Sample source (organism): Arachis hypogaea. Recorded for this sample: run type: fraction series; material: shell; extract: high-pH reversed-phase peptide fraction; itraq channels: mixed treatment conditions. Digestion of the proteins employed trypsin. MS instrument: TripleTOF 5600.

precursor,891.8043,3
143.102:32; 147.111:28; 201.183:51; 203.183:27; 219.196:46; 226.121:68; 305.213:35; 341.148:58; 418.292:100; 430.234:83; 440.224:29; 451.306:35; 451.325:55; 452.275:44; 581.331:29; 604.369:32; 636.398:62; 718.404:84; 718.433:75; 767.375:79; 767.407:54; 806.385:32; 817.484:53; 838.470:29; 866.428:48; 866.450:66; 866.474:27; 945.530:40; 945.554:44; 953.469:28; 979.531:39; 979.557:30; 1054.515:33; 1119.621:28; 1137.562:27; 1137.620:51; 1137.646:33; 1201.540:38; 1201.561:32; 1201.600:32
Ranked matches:
- (+304.21)-LWNVQTGQQLFTFNFDSPAR (90%)
Modified residues: an iTRAQ 8-plex tag on the N-terminus | Calculated monoisotopic mass: 2672.3654 Da | Error: +9.6 ppm | Bond coverage: 9 of 19 | Protein: Eukaryotic translation initiation factor 3 subunit I (Ahy_B03g061977, A0A444ZSN4) | Precursor neutral mass: 2672.391 Da | Residues whose order the peaks leave open: T6-L10, T12-F13, N14-D16, S17-R20
Marked peaks: 430.234 [y4]; 806.385 [y7]; 1054.515 [y9]; 1201.561 [y10]; 418.292 [b1]; 604.369 [b2]; 718.433 [b3]; 817.484 [b4]; 945.554 [b5]; 305.213 [tag ion]